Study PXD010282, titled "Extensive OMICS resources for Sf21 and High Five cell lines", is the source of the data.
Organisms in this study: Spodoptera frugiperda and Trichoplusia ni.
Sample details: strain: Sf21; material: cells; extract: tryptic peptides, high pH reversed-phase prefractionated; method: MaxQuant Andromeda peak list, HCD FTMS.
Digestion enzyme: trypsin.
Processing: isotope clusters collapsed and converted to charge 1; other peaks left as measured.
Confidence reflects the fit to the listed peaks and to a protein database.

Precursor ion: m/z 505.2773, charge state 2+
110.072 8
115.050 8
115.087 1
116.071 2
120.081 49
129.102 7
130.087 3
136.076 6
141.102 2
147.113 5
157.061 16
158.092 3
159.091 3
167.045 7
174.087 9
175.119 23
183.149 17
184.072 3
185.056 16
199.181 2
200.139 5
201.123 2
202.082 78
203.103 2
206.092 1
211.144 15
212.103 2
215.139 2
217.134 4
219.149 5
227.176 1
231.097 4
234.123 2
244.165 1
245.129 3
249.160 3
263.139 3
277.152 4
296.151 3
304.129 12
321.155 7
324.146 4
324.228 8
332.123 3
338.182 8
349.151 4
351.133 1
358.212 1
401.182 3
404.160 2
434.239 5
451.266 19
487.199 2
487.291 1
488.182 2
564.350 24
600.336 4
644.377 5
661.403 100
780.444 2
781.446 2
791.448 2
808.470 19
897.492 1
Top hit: SNFPILYR, high
Modified residues: none
Formula: C48H72N12O12
Calculated mass: 1008.5393 Da
Error: +0.8 ppm
Share of listed intensity explained: 78%
Bond coverage: 6 of 7
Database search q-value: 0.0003
Precursor neutral mass: 1008.540 Da
Assignments: 120.081: immonium F, 136.076: immonium Y, 158.092: y1-NH3, 174.087: a2, 175.119: y1, 183.149: int PI-CO, 184.072: b2-H2O, 185.056: b2-NH3, 199.181: int IL-CO, 202.082: b2, 211.144: int PI, 217.134: int FP-CO, 227.176: int IL, 245.129: int FP, 249.160: int LY-CO, 277.152: int LY, 321.155: a3, 324.228: int PIL, 332.123: b3-NH3, 338.182: y2, 349.151: b3, 358.212: int FPI, 434.239: y3-NH3, 451.266: y3, 487.291: int PILY, 564.350: y4, 644.377: y5-NH3, 661.403: y5, 791.448: y6-NH3, 808.470: y6